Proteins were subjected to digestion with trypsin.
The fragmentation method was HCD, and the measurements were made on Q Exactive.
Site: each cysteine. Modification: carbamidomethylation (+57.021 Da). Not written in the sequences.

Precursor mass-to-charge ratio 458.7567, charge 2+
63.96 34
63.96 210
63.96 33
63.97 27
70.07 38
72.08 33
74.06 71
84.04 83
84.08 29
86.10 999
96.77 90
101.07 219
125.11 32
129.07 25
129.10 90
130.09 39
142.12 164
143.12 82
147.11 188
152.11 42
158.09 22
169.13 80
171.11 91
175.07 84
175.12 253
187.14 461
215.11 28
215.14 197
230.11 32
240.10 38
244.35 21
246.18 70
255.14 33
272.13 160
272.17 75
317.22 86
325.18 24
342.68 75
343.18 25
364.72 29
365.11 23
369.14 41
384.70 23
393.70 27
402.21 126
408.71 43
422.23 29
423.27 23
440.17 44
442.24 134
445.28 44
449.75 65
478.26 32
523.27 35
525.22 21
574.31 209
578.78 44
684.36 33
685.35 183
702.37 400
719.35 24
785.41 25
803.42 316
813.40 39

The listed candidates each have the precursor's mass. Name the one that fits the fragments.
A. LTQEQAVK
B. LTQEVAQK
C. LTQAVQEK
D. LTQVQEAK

Choice A (LTQEQAVK).

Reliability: near certain, 99%
Peak identities: immonium L/I 86.10; a(2) 187.14; y(6) 702.37; y(7) 803.42; immonium Q 101.07; y(5) 574.31; b(2) 215.14; y(1) 147.11; y(7)^2 402.21; AV internal 171.11; y(1)-H2O 129.10; y(3) 317.22; immonium E-H2O 84.04; AV-CO internal 143.12; y(6)-H2O^2 342.68; immonium T 74.06; y(2) 246.18; precursor-H2O^2 449.75; y(4) 445.28; y(1)-NH3 130.09; y(6)-H2O 684.36; immonium V 72.08; TQ internal 230.11; immonium K-NH3 84.08; y(7)-NH3^2 393.70; y(7)-H2O 785.41; y(6)-NH3^2 343.18; b(3)-H2O 325.18